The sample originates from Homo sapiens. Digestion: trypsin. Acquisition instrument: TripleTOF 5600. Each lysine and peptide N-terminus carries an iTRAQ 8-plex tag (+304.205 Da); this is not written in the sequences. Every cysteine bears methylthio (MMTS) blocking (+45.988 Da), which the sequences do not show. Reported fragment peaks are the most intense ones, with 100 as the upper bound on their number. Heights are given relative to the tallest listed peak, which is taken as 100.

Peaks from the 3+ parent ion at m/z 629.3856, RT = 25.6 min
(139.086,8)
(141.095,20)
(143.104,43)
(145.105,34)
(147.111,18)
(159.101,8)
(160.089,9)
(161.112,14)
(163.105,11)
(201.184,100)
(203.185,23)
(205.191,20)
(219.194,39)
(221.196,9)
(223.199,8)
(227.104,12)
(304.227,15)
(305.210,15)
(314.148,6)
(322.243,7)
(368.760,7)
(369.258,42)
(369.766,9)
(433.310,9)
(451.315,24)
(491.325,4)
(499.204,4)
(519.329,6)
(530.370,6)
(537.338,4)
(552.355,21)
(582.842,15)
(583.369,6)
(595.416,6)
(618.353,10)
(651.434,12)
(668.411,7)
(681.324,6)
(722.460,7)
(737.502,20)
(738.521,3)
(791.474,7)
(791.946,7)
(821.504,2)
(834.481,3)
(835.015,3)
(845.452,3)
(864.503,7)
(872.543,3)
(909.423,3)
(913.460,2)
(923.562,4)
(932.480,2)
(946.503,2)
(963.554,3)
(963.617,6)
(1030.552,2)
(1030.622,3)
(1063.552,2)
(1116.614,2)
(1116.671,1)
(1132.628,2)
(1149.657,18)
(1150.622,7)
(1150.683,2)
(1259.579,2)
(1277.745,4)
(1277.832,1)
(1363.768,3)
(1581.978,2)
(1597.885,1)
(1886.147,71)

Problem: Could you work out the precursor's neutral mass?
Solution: 1885.135 Da. Working: subtract the proton mass 1.00728 from the m/z, then multiply by 3.

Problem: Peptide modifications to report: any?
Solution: No, nothing to report.

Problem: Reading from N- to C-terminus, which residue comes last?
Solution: It is lysine (K).

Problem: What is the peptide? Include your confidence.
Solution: KPESNAVTK
P(correct): 0.95

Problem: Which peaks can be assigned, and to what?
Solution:
1886.15 parent
369.26 b1++
451.32 y1
552.36 y2
737.50 b1
1149.66 y8
305.21 tag ion
582.84 b5++
651.43 y3
618.35 b6++
722.46 y4
963.62 b3
923.56 y6
1132.63 y8-NH3

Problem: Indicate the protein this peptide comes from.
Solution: Microtubule-associated protein 4 (MAP4, P27816), residues 968 to 976.

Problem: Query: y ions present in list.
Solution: y1, y2, y3, y4, y6 and y8.

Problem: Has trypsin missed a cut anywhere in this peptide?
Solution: No missed sites.